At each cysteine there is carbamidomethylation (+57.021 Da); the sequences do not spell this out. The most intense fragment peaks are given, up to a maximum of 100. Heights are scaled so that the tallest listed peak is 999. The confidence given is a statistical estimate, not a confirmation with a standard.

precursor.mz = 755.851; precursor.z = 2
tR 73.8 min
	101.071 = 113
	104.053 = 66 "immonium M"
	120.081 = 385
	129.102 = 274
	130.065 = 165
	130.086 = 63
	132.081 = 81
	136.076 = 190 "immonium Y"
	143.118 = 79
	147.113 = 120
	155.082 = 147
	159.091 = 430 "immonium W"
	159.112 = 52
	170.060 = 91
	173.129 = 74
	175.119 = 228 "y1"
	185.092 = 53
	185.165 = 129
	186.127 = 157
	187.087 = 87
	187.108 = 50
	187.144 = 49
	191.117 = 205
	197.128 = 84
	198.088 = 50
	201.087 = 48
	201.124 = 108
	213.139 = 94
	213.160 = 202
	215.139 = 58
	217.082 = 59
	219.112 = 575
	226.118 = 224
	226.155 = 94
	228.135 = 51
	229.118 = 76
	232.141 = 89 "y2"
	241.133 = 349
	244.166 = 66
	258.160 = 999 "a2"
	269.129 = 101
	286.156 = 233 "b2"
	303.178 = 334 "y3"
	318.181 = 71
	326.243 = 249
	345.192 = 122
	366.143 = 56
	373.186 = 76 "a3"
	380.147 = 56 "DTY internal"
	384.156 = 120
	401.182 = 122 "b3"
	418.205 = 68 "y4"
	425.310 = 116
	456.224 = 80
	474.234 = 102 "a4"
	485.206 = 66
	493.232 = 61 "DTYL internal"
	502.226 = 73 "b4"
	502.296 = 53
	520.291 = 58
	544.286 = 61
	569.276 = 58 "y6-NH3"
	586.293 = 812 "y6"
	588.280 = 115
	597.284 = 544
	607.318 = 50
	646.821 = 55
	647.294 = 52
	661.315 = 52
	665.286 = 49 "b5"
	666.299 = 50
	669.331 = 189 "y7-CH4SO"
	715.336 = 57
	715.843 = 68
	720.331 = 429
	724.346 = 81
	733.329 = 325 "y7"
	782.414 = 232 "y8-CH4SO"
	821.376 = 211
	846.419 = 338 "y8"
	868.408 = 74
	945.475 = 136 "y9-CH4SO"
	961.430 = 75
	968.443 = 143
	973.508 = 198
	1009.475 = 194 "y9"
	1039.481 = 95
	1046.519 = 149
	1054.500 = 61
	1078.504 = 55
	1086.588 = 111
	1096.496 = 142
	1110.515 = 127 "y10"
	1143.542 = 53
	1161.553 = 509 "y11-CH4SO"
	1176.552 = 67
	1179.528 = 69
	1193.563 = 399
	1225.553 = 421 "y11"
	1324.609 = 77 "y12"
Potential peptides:
1) WVDTYLM(ox)PADAGR (secure, 99%)
Modified residues: oxidation on M7; Molecular formula: C67H99N17O21S; Bond coverage: 11 of 12; Order not fixed by the main ion series: P8-A9

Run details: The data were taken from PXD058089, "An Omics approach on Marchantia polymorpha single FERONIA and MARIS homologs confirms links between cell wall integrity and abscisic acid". The material is from Marchantia polymorpha. Experimental condition: run type: fraction series; material: thallus with rhizoids; pooled conditions: Tak-1, Tak-2, Mpfer-1, Mpmri-1; extract: strong cation exchange fractionation; fraction: SCX fraction 6. Cleaved with trypsin. Spectra from Q Exactive Plus, fragmentation method HCD.